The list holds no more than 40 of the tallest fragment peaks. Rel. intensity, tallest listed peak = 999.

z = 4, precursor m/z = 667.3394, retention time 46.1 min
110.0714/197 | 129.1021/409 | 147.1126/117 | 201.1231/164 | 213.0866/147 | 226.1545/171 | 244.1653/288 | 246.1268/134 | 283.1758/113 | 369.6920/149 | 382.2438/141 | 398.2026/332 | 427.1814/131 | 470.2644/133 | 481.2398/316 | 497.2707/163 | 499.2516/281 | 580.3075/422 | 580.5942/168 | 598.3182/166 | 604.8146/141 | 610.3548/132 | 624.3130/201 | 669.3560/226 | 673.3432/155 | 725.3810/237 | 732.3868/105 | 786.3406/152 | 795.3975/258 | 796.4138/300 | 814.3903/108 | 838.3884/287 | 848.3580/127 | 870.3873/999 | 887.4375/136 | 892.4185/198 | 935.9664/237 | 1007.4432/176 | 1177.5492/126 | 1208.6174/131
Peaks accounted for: 110.0714 -> immonium H, 129.1021 -> y(1)-H2O, 147.1126 -> y(1), 226.1545 -> y(2)-H2O, 244.1653 -> y(2), 283.1758 -> b(3), 382.2438 -> b(4), 427.1814 -> internal PDVD, 470.2644 -> y(7) 2+, 497.2707 -> b(5), 604.8146 -> y(10) 2+, 610.3548 -> b(6), 624.3130 -> y(16) 3+, 673.3432 -> y(11) 2+, 725.3810 -> b(7), 795.3975 -> y(21) 3+, 796.4138 -> b(8), 887.4375 -> y(15) 2+, 935.9664 -> y(16) 2+, 1208.6174 -> y(10)
Leading candidate: GPKVDIDAPDVDVHGPDWHLKMPK 0.99
Precursor error: -1.4 ppm
Intensity explained: 44%
Backbone bonds with an ion: 12 of 23
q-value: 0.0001
Protein match: Neuroblast differentiation-associated protein AHNAK (AHNAK, Q09666)
Organism: Homo sapiens
Precursor neutral mass: 2665.328 Da
Order not fixed by the main ion series: G1-K3, D10-V13, G15-D17, W18-M22

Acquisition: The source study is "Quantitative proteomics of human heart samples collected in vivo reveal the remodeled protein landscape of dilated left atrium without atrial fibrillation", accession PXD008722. Sample species: Homo sapiens. The sample: material: right atrium biopsy; clinical group: mitral valve regurgitation; fraction: 4. Digestion enzyme: trypsin. Instrument: Q Exactive (fragmentation by HCD).